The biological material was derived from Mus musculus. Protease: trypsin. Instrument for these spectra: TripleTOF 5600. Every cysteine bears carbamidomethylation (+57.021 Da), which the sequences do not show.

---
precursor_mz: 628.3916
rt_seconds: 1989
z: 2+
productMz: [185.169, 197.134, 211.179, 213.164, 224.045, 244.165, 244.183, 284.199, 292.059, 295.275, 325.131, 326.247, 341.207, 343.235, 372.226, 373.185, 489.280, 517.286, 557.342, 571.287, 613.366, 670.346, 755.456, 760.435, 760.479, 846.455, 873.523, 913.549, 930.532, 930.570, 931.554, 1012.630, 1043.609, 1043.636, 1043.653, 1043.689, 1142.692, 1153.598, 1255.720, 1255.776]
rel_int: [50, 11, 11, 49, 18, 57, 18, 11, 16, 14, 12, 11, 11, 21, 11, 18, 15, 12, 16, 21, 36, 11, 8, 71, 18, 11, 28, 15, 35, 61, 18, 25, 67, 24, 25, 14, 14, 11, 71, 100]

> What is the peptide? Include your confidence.
1. IVIGLFGNVVPK (prob. 99%)

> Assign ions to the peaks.
  1255.78 precursor
  760.44 y(7)
  244.17 y(2)
  185.17 a(2)
  613.37 y(6)
  930.53 y(9)
  873.52 y(8)
  1012.63 b(10)
  1043.64 y(10)
  343.24 y(3)
  913.55 b(9)
  1142.69 y(11)
  326.25 b(3)
  284.20 internal-IGL

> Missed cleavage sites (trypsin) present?
None.

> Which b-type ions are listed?
b3, b9 and b10.

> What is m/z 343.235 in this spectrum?
m/z 343.235 is assigned as y(3), that is, the last 3 residues (VPK), charge 1+.

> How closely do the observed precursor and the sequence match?
Error -1.1 ppm vs. calculated m/z 628.3923.